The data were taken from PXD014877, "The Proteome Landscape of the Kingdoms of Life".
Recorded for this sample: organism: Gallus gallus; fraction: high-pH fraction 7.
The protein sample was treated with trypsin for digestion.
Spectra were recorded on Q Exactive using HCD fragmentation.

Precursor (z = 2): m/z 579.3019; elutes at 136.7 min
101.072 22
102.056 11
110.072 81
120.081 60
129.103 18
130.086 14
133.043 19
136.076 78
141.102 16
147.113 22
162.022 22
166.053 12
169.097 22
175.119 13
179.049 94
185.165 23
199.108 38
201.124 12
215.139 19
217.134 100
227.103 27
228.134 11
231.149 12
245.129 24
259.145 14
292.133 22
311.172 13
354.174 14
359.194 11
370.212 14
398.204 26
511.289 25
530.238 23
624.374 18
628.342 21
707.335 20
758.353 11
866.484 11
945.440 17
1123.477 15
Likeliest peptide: SPNVLLQNLC[+57.0215]
Estimated confidence: 0.99
Runners-up: none found
Modified residues: carbamidomethylation on C10 | Formula: C49H84N14O16S | Theoretical neutral mass: 1156.5910 Da | Error: -1.6 ppm | Share of listed intensity explained: 23% | Cleavages seen: 5 of 9 | Measured neutral mass: 1156.589 Da | Cleavage: one end was not made by the enzyme | Order taken from the database: S1-V4, Q7-N8
Identified fragments:
101.072,imm. Q
133.043,imm. C(cam)
179.049,y1
292.133,y2
370.212,a4
398.204,b4
511.289,b5
624.374,b6